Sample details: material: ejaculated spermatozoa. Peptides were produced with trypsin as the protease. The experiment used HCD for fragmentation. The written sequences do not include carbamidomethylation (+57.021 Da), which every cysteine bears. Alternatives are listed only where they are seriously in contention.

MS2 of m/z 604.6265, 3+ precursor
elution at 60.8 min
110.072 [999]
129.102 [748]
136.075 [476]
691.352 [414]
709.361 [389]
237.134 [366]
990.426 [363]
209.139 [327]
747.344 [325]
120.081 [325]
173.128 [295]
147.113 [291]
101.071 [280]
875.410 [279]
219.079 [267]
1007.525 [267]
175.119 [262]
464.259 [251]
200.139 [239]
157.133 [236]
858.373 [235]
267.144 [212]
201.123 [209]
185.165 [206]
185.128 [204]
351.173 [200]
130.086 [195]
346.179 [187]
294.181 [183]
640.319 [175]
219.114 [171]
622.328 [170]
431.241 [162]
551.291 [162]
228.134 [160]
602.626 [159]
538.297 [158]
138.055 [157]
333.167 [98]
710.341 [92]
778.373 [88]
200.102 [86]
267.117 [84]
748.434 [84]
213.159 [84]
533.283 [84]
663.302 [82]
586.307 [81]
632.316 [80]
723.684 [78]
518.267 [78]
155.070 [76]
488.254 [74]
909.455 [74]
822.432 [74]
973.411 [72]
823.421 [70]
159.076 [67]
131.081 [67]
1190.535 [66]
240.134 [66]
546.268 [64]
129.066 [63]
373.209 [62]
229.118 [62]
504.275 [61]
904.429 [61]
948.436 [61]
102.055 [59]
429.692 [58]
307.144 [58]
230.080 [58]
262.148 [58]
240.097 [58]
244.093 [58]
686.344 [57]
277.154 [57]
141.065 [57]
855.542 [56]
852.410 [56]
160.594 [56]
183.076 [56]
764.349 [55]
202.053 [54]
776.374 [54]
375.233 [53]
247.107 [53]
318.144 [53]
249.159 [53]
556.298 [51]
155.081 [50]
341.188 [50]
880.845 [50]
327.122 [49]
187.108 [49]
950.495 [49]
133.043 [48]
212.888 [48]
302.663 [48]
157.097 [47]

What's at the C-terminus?
K, that is, lysine.

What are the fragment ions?
y1: 147.113
y2: 294.181
y3: 431.241
y4: 518.267
y5: 632.316
y6: 747.344
y7: 875.410
y8: 990.426
y10: 1190.535
b2: 237.134
b3: 351.173
b4: 464.259
b5: 551.291
b6: 622.328
b7: 709.361
b8: 822.432
y1-H2O: 129.102
y1-NH3: 130.086
y2-NH3: 277.154
y7-NH3: 858.373
y7-NH3²⁺: 429.692
y8-NH3: 973.411
b3-H2O: 333.167
b5-H2O: 533.283
b5-H2O²⁺: 267.144
b6-H2O²⁺: 302.663
b7-H2O: 691.352
b7-H2O²⁺: 346.179
a2: 209.139
SA-CO internal: 131.081
SA-H2O internal: 141.065
SA internal: 159.076
LS-CO internal: 173.128
NL-CO internal: 200.139
LS internal: 201.123
NL internal: 228.134
LD internal: 229.118
DQ internal: 244.093
imm Q: 101.071
imm H: 110.072
imm F: 120.081

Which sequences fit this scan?
HVNLSASLDQN(deam)NSHFK
Conf.: 85%
Lower-ranked matches: HVNLSASLDQNN(deam)SHFK, 10%
The doubt is over which residue is modified.

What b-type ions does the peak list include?
b2, b3, b4, b5, b6, b7 and b8.

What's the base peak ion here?
That peak, m/z 110.072, is imm H: the immonium ion of histidine.

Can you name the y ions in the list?
y1, y2, y3, y4, y5, y6, y7, y8 and y10.

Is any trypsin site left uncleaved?
Missed cleavages: none.